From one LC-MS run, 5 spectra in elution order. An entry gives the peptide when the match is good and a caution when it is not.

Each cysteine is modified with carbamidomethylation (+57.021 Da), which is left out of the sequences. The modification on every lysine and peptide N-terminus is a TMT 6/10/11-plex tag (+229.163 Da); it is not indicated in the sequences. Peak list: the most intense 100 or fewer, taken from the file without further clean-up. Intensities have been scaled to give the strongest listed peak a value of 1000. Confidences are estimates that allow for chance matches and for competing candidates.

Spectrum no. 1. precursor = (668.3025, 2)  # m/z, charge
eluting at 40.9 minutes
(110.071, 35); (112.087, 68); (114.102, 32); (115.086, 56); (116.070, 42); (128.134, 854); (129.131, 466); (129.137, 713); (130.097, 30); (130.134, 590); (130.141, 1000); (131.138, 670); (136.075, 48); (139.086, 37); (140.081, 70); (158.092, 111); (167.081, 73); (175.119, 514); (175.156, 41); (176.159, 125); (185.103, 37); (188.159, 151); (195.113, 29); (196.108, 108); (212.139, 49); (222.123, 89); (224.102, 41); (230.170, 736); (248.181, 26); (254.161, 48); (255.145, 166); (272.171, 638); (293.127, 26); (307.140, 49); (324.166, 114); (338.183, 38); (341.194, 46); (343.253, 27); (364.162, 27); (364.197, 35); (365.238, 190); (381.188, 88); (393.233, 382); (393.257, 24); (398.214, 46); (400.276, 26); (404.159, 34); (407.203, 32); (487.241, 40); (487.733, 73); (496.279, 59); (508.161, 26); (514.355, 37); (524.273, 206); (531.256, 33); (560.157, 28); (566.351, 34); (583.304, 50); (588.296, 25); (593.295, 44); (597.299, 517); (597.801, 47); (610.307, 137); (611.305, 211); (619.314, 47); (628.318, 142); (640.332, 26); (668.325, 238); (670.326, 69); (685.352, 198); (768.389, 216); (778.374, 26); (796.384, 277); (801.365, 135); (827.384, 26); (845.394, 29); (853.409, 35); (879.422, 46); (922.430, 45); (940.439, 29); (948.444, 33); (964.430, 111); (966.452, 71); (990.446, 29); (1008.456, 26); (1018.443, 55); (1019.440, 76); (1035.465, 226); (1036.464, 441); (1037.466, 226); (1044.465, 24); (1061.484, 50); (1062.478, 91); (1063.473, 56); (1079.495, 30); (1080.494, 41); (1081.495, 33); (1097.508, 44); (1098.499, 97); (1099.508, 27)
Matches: {"YMSGQTS[Phospho]PR": "99%"}
Share of listed intensity explained: 62%; Bond coverage: 6 of 8
Ions assigned:
175.119 y1
272.171 y2
393.233 b1
524.273 b2
611.305 b3
796.384 b5
158.092 y1-NH3
254.161 y2-H2O
255.145 y2-NH3
341.194 y3-H3PO4
845.394 y8-H3PO4
593.295 b3-H2O
778.374 b5-H2O
879.422 b6-H2O
966.452 b7-H3PO4
365.238 a1
496.279 a2
583.304 a3
768.389 a5
619.314 p-H3PO4++
404.159 int. MSGQ
112.087 Imm-R-NH3
136.075 Imm-Y
230.170 intact tag
128.134 reporter ion
129.131 reporter ion
129.137 reporter ion
130.134 reporter ion
130.141 reporter ion
131.138 reporter ion

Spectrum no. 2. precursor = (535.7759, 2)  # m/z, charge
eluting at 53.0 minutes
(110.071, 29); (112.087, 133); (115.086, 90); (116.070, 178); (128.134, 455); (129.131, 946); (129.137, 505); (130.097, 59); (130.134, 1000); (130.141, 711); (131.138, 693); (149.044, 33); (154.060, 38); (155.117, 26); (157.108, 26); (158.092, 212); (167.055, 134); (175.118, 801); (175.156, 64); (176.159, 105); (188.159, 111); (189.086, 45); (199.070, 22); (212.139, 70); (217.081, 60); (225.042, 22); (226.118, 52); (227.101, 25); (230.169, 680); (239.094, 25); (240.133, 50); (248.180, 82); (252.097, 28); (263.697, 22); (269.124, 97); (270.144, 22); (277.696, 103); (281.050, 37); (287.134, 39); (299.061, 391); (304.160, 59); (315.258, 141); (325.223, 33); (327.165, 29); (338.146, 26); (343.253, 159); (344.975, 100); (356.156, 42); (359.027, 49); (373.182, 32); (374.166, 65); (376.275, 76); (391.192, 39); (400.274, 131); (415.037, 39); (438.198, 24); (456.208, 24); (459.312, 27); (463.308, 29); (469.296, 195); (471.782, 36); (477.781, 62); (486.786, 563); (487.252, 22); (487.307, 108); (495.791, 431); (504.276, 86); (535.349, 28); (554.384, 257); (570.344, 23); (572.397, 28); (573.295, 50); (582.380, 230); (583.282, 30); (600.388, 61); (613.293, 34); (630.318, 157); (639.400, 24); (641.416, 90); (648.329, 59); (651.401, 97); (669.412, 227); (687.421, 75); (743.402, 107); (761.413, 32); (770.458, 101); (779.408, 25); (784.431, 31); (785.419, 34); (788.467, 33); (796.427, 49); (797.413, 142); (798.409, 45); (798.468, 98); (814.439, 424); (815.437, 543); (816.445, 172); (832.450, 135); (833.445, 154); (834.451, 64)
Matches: {"LGS[Phospho]LSER": "99%"}
Share of listed intensity explained: 58%; Bond coverage: 6 of 6
Ions assigned:
175.118 y1
304.160 y2
391.192 y3
504.276 y4
343.253 b1
400.274 b2
157.108 y1-H2O
158.092 y1-NH3
287.134 y2-NH3
373.182 y3-H2O
374.166 y3-NH3
487.252 y4-NH3
573.295 y5-H3PO4
630.318 y6-H3PO4
469.296 b3-H3PO4
582.380 b4-H3PO4
669.412 b5-H3PO4
315.258 a1
486.786 p-H3PO4++
112.087 Imm-R-NH3
230.169 intact tag
128.134 reporter ion
129.131 reporter ion
129.137 reporter ion
130.134 reporter ion
130.141 reporter ion
131.138 reporter ion

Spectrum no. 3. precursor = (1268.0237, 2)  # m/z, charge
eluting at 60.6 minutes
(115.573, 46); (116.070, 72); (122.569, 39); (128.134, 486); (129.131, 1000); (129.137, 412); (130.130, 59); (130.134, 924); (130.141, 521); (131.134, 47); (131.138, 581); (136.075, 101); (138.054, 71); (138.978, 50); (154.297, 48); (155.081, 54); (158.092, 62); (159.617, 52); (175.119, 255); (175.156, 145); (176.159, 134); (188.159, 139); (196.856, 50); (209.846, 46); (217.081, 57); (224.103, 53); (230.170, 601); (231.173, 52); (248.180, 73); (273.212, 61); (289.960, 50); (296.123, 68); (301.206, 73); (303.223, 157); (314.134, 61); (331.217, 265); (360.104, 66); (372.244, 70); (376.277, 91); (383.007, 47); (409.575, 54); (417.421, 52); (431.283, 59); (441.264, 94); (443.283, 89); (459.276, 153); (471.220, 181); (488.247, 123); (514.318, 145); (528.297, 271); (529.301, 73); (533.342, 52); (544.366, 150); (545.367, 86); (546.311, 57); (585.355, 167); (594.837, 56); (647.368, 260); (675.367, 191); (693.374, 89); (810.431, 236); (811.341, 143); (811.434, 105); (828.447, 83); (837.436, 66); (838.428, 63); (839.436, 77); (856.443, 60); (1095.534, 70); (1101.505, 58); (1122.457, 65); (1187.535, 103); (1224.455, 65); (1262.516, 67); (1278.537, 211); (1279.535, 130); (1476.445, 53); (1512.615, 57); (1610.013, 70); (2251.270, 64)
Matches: {"TQSFYM[Oxidation]SS[Phospho]PGPSEYCPSER": "80%", "TQSFYM[Oxidation]S[Phospho]SPGPSEYCPSER": "15%"}
Ions assigned for the leading candidate:
175.119 y1
488.247 y4
811.341 y6
1278.537 y11
331.217 b1
459.276 b2
546.311 b3
693.374 b4
856.443 b5
158.092 y1-NH3
471.220 y4-NH3
441.264 b2-H2O
528.297 b3-H2O
675.367 b4-H2O
838.428 b5-H2O
303.223 a1
431.283 a2
828.447 a5
296.123 int. PSE-H2O
314.134 int. PSE
136.075 Imm-Y
230.170 intact tag
128.134 reporter ion
129.131 reporter ion
129.137 reporter ion
130.130 reporter ion
130.134 reporter ion
130.141 reporter ion
131.134 reporter ion
131.138 reporter ion
231.173 intact tag isotope
529.301 b3-H2O isotope
1279.535 y11 isotope

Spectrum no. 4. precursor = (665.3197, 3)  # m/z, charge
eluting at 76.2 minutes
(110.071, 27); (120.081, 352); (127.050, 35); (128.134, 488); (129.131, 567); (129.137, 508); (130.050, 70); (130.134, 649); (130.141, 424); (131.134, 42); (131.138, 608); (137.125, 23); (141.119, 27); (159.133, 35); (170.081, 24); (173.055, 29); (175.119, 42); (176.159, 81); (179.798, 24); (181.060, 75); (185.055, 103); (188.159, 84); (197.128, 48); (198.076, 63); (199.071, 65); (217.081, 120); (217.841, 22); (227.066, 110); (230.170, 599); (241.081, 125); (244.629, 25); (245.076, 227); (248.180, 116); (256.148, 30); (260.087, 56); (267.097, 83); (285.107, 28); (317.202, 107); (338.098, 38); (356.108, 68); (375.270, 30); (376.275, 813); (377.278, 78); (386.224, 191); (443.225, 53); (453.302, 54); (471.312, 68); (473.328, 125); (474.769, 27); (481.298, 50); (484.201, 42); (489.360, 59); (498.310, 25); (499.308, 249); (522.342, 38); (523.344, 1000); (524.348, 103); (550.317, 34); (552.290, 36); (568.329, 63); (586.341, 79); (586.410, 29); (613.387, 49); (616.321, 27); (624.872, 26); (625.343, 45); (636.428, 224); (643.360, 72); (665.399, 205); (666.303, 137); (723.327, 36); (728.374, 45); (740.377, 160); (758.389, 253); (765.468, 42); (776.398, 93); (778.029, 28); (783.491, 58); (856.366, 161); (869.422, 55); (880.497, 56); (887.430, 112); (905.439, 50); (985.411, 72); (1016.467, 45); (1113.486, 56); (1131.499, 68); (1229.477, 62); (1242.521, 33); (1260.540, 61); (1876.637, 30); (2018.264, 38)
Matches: {"SS[Phospho]LSGDEEDELFK": "98%"}
Share of listed intensity explained: 73%; Bond coverage: 9 of 12
Ions assigned:
376.275 y1
523.344 y2
636.428 y3
765.468 y4
880.497 y5
317.202 b1
484.201 b2
856.366 b6
985.411 b7
1229.477 b9
386.224 b2-H3PO4
499.308 b3-H3PO4
586.341 b4-H3PO4
643.360 b5-H3PO4
723.327 b5-H2O
758.389 b6-H3PO4
887.430 b7-H3PO4
1016.467 b8-H3PO4
1131.499 b9-H3PO4
1260.540 b10-H3PO4
173.055 int. GD
217.081 int. DE-CO
227.066 int. DE-H2O
245.076 int. DE
260.087 int. SGD
120.081 Imm-F
230.170 intact tag
128.134 reporter ion
129.131 reporter ion
129.137 reporter ion
130.134 reporter ion
130.141 reporter ion
131.134 reporter ion
131.138 reporter ion
377.278 y1 isotope
524.348 y2 isotope

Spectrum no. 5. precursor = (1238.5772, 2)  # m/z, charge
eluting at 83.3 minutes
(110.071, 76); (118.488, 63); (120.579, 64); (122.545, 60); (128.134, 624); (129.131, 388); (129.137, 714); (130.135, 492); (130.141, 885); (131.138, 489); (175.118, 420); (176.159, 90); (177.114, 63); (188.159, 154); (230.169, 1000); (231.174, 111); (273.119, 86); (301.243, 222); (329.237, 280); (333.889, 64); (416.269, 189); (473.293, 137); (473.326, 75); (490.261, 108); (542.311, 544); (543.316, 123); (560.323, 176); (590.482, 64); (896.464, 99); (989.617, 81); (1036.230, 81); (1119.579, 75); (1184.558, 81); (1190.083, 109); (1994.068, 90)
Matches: {"VSGS[Phospho]PEQAVEENLSSYSLDR": "65%", "VSGSPEQAVEENLS[Phospho]SYSLDR": "10%", "VSGSPEQAVEENLSS[Phospho]YSLDR": "10%", "another sequence or form": "15%"}
Ions assigned for the leading candidate:
175.118 y1
490.261 y4
329.237 b1
416.269 b2
473.293 b3
273.119 y2-NH3
542.311 b4-H3PO4
896.464 b7-H3PO4
301.243 a1
230.169 intact tag
128.134 reporter ion
129.131 reporter ion
129.137 reporter ion
130.135 reporter ion
130.141 reporter ion
131.138 reporter ion
231.174 intact tag isotope
543.316 b4-H3PO4 isotope

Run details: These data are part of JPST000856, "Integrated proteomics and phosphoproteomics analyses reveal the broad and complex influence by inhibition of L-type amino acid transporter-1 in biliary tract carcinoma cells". The sample comes from Homo sapiens. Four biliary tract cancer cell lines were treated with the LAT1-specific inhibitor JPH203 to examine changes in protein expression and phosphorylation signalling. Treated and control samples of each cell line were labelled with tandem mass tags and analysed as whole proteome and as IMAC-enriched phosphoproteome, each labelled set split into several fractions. Conditions of this sample: strain: KKU-100; material: biliary tract cancer cells; extract: IMAC phosphopeptide enrichment. Proteins were proteolysed with trypsin. Recorded on Q Exactive.